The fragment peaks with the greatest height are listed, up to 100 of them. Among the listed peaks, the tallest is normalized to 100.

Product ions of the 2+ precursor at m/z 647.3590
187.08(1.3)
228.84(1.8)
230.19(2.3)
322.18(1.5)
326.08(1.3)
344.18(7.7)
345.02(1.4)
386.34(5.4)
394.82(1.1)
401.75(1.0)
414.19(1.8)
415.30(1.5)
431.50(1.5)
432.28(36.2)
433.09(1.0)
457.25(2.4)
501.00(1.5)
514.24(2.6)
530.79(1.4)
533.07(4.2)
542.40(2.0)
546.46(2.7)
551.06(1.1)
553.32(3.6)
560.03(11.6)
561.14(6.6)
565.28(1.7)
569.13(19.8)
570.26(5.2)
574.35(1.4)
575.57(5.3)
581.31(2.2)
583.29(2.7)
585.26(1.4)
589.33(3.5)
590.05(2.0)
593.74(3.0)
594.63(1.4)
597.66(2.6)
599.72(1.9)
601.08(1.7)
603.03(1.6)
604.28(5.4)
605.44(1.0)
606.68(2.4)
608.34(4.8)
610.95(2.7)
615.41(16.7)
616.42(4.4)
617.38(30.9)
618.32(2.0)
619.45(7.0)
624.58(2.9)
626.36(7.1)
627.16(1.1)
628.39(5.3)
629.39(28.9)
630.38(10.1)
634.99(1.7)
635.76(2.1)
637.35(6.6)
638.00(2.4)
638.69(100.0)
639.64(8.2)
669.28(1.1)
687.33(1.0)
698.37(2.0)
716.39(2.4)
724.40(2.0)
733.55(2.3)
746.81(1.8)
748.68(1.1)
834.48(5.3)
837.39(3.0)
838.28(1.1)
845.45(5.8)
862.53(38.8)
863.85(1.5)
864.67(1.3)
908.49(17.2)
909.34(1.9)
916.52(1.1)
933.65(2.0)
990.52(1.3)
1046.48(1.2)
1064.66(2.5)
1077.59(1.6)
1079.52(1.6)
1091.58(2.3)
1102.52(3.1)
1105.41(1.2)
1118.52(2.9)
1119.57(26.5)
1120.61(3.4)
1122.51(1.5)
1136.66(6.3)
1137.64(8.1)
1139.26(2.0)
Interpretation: (+229.16)-RALYEAGER, 99%
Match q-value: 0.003
Protein: Annexin A1 (ANXA1, P04083)
Protein positions: 204-212
Observed mass: 1292.703 Da
Residues whose order the peaks leave open: A6-E8
Fragment annotation:
344.18 → y3-NH3+
386.34 → b1+
432.28 → y4+
433.09 → y4+ isotope
457.25 → b2+
542.40 → a3+
553.32 → b3-NH3+
638.69 → p-H2O++
716.39 → b4-NH3+
724.40 → y6+
733.55 → b4+
837.39 → y7+
838.28 → y7+ isotope
845.45 → b5-NH3+
862.53 → b5+
908.49 → y8+
909.34 → y8+ isotope
1102.52 → b8-NH3+
1119.57 → b8+
1120.61 → b8+ isotope

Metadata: The sample analysed here came from Homo sapiens. Experimental condition: fraction: 18. Peptides were produced with trypsin as the protease. These are CID spectra acquired on Orbitrap Fusion Lumos. Fragments were measured at unit resolution, so match them within 0.5 m/z.